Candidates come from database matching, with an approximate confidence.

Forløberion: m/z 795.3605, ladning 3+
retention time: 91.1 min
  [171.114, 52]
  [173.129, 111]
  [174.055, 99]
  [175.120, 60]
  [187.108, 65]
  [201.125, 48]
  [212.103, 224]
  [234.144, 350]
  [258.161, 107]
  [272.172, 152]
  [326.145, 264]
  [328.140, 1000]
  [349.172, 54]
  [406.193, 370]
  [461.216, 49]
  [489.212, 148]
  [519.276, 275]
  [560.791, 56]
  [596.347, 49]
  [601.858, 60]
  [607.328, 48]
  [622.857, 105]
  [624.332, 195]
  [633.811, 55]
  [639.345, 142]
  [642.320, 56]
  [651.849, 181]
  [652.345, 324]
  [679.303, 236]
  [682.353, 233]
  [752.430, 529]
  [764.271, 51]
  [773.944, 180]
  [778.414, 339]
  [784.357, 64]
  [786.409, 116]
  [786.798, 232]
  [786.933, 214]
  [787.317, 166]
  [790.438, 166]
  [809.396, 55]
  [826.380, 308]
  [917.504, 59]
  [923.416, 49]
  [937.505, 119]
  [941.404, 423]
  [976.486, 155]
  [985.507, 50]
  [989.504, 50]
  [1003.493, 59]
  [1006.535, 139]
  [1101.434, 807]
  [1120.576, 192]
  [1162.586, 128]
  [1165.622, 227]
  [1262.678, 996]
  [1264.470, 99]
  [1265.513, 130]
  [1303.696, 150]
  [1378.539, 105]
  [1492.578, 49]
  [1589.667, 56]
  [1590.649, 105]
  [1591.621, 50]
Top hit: [Carbamyl]-KGPDGLALPNNYC[Carbamidomethyl]DFC[Carbamidomethyl]LGDSK (0.99)
Modifications: carbamylation on the N-terminus, carbamidomethylation on C13 and carbamidomethylation on C16
Chemical formula: C101H154N28O35S2
Calculated monoisotopic mass: 2383.0573 Da
Mass error: +1.0 ppm
Intensity explained: 43%
Protein: Zinc finger protein ubi-d4 (DPF2, Q92785)
Neutral mass: 2383.060 Da
Residues whose order the peaks leave open: K1-A7, L8-P9, S20-K21
What each peak is: y2 = 234.144; y3 = 349.172; y4 = 406.193; y5 = 519.276; y6 = 679.303; y7 = 826.380; y8 = 941.404; y9 = 1101.434; y11 = 1378.539; y12 = 1492.578; b7 = 682.353; b10 = 1006.535; b11 = 1120.576; b11^2 = 560.791; b12^2 = 642.320; y13-NH3^2 = 786.798; b2-NH3 = 212.103; b8-NH3 = 778.414; b10-NH3 = 989.504; b12-NH3^2 = 633.811; int. PNN = 326.145; int. PNNY = 489.212; int. PNNYC[Carbamidomethyl]D = 764.271

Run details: The sample was prepared from Homo sapiens. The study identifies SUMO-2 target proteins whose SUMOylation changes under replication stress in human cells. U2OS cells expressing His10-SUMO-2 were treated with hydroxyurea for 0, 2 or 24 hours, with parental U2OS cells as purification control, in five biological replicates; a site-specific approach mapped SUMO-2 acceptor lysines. Experimental condition: strain: U2OS; treatment: hydroxyurea; time: 2 h; extract: His10-SUMO-2 conjugate purification (denaturing). Cleavage enzyme: trypsin. Ions fragmented via HCD.